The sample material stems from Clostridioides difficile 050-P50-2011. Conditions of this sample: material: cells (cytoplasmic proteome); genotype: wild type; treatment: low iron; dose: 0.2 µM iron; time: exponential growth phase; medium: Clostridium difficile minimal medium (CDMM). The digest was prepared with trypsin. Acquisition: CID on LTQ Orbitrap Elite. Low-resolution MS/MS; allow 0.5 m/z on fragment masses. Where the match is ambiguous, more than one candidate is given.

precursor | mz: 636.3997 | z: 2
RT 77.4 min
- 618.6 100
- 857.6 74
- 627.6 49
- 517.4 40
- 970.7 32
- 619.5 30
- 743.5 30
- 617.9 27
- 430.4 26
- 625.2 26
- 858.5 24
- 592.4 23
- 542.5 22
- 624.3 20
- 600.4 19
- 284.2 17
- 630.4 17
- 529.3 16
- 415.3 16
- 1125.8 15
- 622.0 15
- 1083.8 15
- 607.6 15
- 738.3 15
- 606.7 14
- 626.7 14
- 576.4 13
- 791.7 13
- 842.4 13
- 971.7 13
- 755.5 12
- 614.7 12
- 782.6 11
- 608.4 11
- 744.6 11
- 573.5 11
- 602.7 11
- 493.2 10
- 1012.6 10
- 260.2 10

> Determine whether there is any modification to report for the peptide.
No, none.

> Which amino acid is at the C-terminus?
Lysine [K].

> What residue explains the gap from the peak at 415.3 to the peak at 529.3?
Between the peaks lies a gap of 114.0, matching asparagine (N), for which the residue mass is 114.0.

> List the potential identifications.
STLLNIISGLIK 99%

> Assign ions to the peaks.
- 260.2: y2
- 284.2: b3-H2O
- 415.3: b4
- 430.4: y4
- 517.4: y5
- 529.3: b5
- 542.5: y10++
- 627.6: prec-H2O++
- 630.4: y6
- 743.5: y7
- 744.6: y7 isotope
- 755.5: b7
- 842.4: b8
- 857.6: y8
- 858.5: y8 isotope
- 970.7: y9
- 971.7: y9 isotope
- 1012.6: b10
- 1083.8: y10
- 1125.8: b11

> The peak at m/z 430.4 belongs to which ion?
m/z 430.4 is y4: the last 4 residues (GLIK), charge 1+.

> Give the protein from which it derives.
ABC transporter sugar-family ATP-binding protein (cmpD, A0AB74QB38), residues 46 to 57 (other genes whose proteins hold it: 4).